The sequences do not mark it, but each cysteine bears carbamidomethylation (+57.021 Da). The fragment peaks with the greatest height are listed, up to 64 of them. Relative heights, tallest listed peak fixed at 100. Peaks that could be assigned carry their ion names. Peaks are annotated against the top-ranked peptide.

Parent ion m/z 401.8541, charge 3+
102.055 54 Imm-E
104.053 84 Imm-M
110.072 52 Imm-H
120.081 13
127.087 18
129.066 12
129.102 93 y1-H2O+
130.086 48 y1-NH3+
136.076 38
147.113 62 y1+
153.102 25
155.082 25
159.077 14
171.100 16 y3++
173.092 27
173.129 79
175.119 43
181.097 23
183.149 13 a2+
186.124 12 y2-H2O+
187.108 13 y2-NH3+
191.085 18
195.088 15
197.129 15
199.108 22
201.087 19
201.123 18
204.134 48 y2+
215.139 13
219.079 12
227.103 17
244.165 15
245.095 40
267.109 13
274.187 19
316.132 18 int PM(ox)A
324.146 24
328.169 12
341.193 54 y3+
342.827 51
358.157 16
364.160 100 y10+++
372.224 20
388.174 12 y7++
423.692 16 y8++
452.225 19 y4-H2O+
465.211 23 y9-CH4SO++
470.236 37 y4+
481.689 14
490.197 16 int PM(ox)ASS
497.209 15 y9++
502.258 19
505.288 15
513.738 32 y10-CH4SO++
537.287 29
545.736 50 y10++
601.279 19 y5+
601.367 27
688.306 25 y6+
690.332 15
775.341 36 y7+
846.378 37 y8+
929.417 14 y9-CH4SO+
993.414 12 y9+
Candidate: LPM(ox)ASSMEHGK
Match probability: 99%
Modifications: oxidation on M3 | Elemental formula: C49H82N14O17S2 | Cleavages seen: 10 of 10 | Species: Homo sapiens | Neutral mass: 1202.540 Da | Residues the ladder does not order: none

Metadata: The sample was prepared from Homo sapiens. Sample details: material: saliva; clinical group: healthy; fraction: 6. enzyme=trypsin. Fragmented using HCD.